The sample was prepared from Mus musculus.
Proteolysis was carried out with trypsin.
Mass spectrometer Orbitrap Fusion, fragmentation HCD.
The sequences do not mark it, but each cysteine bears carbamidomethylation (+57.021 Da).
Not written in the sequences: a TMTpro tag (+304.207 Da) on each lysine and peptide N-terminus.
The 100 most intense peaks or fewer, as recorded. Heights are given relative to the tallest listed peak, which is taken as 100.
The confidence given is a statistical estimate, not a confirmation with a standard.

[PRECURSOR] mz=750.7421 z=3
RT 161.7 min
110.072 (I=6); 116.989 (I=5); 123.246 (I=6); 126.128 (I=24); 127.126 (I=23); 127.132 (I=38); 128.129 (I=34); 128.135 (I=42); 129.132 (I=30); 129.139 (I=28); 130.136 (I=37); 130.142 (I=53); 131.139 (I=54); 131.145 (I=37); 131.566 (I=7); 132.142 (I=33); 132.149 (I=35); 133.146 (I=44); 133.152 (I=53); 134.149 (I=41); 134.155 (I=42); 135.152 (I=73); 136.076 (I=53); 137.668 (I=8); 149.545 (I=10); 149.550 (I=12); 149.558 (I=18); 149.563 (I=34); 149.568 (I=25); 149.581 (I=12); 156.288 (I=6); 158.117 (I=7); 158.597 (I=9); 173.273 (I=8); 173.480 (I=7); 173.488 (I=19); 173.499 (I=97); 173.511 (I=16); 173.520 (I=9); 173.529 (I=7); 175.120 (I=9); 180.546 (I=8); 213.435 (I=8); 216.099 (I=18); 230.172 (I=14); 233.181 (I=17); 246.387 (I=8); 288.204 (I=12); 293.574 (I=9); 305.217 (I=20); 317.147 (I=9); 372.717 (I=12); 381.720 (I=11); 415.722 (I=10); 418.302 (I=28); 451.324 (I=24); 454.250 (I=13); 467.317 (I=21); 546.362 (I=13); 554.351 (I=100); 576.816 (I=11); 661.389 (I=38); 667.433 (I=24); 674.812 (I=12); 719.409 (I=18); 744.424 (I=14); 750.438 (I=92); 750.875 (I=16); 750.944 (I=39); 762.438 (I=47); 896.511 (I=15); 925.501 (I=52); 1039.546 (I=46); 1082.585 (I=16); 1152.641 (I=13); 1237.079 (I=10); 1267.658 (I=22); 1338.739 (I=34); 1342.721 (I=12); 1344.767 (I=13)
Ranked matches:
* QIDSVNHINLFFTELR - fairly confident, 90%
Mods: only the fixed ones; Elemental formula: C96[13C]7H161N25[15N]2O29; Precursor error: -3.7 ppm; Matched intensity: 47%; Cleavages seen: 7 of 15; Organism: Mus musculus
Ions assigned:
* 175.120 = y1
* 288.204 = y2
* 925.501 = y7
* 1039.546 = y8
* 1152.641 = y9
* 576.816 = y9²⁺
* 546.362 = b2
* 661.389 = b3
* 454.250 = y7-H2O²⁺
* 110.072 = H immonium
* 305.217 = cleaved tag
* 126.128 = tag reporter
* 127.126 = tag reporter
* 127.132 = tag reporter
* 128.129 = tag reporter
* 128.135 = tag reporter
* 129.132 = tag reporter
* 129.139 = tag reporter
* 130.136 = tag reporter
* 130.142 = tag reporter
* 131.139 = tag reporter
* 131.145 = tag reporter
* 132.142 = tag reporter
* 132.149 = tag reporter
* 133.146 = tag reporter
* 133.152 = tag reporter
* 134.149 = tag reporter
* 134.155 = tag reporter
* 135.152 = tag reporter